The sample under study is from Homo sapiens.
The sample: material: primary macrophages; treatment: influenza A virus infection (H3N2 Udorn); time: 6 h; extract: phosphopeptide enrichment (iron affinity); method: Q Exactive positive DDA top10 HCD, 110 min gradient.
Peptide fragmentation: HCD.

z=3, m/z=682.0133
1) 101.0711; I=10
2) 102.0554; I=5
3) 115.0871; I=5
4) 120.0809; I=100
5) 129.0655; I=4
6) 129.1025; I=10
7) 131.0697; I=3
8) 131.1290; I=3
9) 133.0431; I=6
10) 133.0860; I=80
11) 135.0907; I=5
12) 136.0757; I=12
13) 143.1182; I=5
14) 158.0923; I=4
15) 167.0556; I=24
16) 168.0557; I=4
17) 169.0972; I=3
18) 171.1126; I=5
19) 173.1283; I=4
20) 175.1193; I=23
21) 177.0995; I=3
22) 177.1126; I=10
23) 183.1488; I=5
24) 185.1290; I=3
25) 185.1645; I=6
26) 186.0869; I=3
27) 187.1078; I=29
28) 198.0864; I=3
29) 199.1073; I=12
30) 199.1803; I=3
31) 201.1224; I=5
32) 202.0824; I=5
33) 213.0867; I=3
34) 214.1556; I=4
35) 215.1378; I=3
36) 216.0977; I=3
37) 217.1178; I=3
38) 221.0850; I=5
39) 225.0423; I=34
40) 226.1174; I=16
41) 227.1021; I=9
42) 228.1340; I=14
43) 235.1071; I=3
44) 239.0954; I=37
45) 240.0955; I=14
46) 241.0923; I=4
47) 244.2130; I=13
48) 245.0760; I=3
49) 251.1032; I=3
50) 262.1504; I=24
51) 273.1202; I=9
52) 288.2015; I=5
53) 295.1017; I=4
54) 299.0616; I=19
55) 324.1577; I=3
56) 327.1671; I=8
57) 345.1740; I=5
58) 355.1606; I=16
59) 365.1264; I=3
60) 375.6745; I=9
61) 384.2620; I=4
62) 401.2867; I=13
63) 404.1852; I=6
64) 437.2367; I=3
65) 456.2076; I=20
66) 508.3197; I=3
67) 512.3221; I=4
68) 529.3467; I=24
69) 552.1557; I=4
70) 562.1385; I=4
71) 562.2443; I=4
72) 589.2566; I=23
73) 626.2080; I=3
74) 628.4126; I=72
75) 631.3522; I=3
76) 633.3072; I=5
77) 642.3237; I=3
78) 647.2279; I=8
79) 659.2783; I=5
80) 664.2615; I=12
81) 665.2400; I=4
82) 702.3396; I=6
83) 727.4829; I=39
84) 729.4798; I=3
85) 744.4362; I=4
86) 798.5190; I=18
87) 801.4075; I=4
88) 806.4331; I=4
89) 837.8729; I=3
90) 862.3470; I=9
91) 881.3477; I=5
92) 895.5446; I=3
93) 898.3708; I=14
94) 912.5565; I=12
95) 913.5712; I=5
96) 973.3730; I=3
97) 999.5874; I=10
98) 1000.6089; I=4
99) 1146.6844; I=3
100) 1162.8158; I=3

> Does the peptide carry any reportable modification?
Yes, the peptide carries carbamidomethylation on C7.

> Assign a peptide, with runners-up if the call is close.
TPEQPQC(cam)GFSNAVVQILR
P(correct): 99%

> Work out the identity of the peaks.
Q immonium 101.07, E immonium 102.06, F immonium 120.08, C(cam) immonium 133.04, y1-NH3 158.09, a2 171.11, y1 175.12, b2 199.11, int. SNA 273.12, y2 288.20, int. PEQ 355.16, int. C(cam)GF 365.13, y3-NH3 384.26, y3 401.29, b4 456.21, y4-NH3 512.32, y4 529.35, y5 628.41, y6 727.48, y7 798.52, b8-NH3 881.35, y8-NH3 895.54, b8 898.37, y8 912.56, y9 999.59

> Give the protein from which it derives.
Glutaredoxin-related protein 5, mitochondrial (GLRX5, Q86SX6), residues 61 to 78.